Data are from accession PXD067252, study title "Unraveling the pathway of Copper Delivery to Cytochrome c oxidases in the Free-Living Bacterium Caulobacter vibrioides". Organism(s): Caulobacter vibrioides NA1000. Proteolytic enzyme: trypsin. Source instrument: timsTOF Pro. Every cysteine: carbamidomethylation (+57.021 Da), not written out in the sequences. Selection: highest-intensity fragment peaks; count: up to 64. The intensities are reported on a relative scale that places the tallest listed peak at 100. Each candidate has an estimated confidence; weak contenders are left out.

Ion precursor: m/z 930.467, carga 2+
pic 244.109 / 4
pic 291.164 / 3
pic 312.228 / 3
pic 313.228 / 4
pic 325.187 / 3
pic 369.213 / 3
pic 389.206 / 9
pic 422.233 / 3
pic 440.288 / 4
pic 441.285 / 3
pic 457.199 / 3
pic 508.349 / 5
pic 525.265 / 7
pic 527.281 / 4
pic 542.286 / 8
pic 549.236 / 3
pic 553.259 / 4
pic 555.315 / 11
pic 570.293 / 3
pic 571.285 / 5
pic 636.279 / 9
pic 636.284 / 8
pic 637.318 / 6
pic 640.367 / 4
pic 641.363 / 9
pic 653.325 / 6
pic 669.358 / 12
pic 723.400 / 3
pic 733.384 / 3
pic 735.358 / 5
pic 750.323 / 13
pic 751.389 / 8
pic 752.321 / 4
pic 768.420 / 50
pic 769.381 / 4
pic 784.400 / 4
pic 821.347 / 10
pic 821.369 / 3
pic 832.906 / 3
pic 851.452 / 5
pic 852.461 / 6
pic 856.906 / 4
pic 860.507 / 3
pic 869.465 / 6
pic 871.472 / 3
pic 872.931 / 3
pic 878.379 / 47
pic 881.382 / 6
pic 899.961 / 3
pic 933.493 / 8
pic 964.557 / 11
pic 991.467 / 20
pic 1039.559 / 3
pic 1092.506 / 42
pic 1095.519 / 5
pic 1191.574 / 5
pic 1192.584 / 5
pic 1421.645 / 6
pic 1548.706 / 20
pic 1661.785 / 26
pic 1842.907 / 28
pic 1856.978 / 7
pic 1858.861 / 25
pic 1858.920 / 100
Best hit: VVIQDNVTLGANSCVDR
Probability: 99%
Theoretical neutral mass: 1858.9207 Da
Explained intensity: 51%
Backbone bonds with an ion: 12 of 16
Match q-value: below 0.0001
Protein: UDP-3-O-acylglucosamine N-acyltransferase (lpxD, B8GWR3)
Location: 210-226
Taxon: Caulobacter vibrioides
Identified fragments:
| m/z | ion |
|---|---|
| 312.228 | b(3) |
| 440.288 | b(4) |
| 549.236 | y(4) |
| 555.315 | b(5) |
| 636.279 | y(5) |
| 641.363 | a(6) |
| 653.325 | y(12)^2+ |
| 669.358 | b(6) |
| 750.323 | y(6) |
| 751.389 | b(7)-NH3 |
| 768.420 | b(7) |
| 821.347 | y(7) |
| 851.452 | b(8)-H2O |
| 852.461 | b(8)-NH3 |
| 869.465 | b(8) |
| 878.379 | y(8) |
| 964.557 | b(9)-H2O |
| 991.467 | y(9) |
| 1039.559 | b(10) |
| 1092.506 | y(10) |
| 1191.574 | y(11) |
| 1192.584 | y(11) iso1 |
| 1548.706 | y(14) |
| 1661.785 | y(15) |